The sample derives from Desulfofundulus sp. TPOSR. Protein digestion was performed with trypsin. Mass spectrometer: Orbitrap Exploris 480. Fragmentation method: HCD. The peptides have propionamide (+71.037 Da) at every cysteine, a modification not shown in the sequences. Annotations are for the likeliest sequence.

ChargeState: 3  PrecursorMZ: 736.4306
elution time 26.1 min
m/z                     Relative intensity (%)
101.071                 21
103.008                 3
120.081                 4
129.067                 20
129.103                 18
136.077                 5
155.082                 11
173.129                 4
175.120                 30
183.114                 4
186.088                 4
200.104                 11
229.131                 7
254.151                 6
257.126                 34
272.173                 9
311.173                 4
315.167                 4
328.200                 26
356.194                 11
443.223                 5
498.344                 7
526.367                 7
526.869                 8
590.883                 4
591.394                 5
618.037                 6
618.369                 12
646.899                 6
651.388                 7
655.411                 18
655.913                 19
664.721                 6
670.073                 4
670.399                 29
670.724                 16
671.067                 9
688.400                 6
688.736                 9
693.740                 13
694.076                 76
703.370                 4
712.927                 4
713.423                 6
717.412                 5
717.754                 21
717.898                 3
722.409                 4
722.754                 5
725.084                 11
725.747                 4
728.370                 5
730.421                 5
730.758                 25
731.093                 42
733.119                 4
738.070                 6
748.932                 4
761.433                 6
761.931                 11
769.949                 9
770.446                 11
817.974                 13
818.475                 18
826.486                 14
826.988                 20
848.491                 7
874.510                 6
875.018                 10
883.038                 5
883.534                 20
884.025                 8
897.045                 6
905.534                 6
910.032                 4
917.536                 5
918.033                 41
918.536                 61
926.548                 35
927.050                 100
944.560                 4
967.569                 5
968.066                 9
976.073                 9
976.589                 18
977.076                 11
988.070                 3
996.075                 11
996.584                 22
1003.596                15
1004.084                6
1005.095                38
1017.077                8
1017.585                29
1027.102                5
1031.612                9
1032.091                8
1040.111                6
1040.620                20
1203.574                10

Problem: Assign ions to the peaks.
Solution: 175.120 y1, 498.344 y4, 526.367 y8^2, 590.883 y9^2, 655.411 y10^2, 712.927 y11^2, 769.949 y12^2, 826.486 y13^2, 883.038 y14^2, 926.548 y15^2, 976.073 y16^2, 1040.111 y18^2, 693.740 y18^3, 129.067 b2, 200.104 b3, 257.126 b4, 356.194 b5, 443.223 b6, 1017.077 b19^2, 646.899 y10-NH3^2, 761.433 y12-NH3^2, 817.974 y13-NH3^2, 874.510 y14-NH3^2, 917.536 y15-H2O^2, 918.033 y15-NH3^2, 967.569 y16-NH3^2, 996.075 y17-NH3^2, 1031.612 y18-NH3^2, 651.388 b8-H2O, 101.071 a2, 229.131 a4, 328.200 a5, 730.421 parent-H2O^3, 730.758 parent-NH3^3, 315.167 int. AGVS, 526.869 y8^2 iso1, 655.913 y10^2 iso1, 713.423 y11^2 iso1, 731.093 parent-NH3^3 iso1, 761.931 y12-NH3^2 iso1, 770.446 y12^2 iso1, 818.475 y13-NH3^2 iso1, 826.988 y13^2 iso1, 875.018 y14-NH3^2 iso1, 918.536 y15-NH3^2 iso1, 968.066 y16-NH3^2 iso1, 996.584 y17-NH3^2 iso1

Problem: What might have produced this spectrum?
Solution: GAAGVSLLNDEERLKRPLIR
Confidence: confident